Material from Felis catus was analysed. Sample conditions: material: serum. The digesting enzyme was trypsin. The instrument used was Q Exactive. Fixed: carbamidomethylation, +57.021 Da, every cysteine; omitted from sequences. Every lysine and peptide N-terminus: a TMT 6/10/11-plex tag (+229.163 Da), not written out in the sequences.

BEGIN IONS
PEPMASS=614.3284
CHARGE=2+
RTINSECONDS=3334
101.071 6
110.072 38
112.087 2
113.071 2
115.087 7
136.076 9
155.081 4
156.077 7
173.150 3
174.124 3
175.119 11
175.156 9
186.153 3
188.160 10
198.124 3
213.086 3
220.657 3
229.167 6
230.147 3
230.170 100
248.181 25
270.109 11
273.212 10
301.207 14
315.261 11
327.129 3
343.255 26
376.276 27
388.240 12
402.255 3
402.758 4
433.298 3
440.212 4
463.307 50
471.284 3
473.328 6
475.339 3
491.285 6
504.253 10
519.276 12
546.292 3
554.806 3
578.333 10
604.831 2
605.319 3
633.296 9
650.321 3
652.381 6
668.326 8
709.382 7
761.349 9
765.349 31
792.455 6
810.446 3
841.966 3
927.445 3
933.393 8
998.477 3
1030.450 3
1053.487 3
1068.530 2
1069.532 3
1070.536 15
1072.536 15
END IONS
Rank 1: ASMMN(+0.98)SK, very high
Elemental formula: C45[13C]8H92N10[15N]2O16S2; Calculated monoisotopic mass: 1226.6405 Da; Error: +1.4 ppm; Cleavages seen: 6 of 6; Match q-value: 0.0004; Species: Felis catus; Precursor neutral mass: 1226.642 Da; Residues whose order the peaks leave open: none
Annotated peaks: 376.276 is y(1), 463.307 is y(2), 578.333 is y(3), 709.382 is y(4), 927.445 is y(6), 301.207 is b(1), 388.240 is b(2), 519.276 is b(3), 650.321 is b(4), 765.349 is b(5), 273.212 is a(1), 491.285 is a(3), 605.319 is prec-H2O(2+), 230.170 is tag ion